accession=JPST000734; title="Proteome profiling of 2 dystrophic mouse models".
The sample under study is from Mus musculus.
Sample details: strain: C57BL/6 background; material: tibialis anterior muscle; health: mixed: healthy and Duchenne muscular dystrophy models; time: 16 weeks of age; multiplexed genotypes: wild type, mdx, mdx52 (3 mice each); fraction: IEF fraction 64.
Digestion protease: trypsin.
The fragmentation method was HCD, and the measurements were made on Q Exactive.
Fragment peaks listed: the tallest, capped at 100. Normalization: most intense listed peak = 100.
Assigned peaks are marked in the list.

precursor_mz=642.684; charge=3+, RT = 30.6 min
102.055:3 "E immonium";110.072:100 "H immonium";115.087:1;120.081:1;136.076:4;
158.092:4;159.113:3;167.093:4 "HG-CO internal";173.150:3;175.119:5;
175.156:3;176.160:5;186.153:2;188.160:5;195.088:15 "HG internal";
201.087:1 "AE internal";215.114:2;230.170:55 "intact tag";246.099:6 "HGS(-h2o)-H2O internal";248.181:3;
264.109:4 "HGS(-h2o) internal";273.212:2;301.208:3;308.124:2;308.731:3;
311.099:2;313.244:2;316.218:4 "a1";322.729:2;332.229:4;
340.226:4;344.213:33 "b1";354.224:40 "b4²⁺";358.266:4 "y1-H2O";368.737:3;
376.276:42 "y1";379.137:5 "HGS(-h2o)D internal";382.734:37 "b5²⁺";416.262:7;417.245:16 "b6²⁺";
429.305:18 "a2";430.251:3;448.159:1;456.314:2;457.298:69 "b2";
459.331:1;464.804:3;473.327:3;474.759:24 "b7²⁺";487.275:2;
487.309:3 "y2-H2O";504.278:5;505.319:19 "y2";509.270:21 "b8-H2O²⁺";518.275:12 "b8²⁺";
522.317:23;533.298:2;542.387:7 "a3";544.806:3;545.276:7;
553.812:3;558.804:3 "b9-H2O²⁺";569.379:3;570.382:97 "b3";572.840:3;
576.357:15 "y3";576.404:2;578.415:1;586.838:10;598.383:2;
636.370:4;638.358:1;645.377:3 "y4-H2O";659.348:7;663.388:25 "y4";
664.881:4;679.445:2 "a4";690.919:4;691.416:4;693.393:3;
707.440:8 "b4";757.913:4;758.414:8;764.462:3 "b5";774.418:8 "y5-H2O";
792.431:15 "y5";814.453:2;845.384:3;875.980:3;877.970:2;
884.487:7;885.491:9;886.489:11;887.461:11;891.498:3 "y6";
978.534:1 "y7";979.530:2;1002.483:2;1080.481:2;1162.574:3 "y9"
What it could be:
1. (tmt)-NIIHGS(-h2o)DSVESAEK(tmt) (prob. 65%)
2. (tmt)-NIIHGSD(-h2o)SVESAEK(tmt) (prob. 20%)
Too few site-determining ions to place the modification firmly.
Measured neutral mass: 1925.030 Da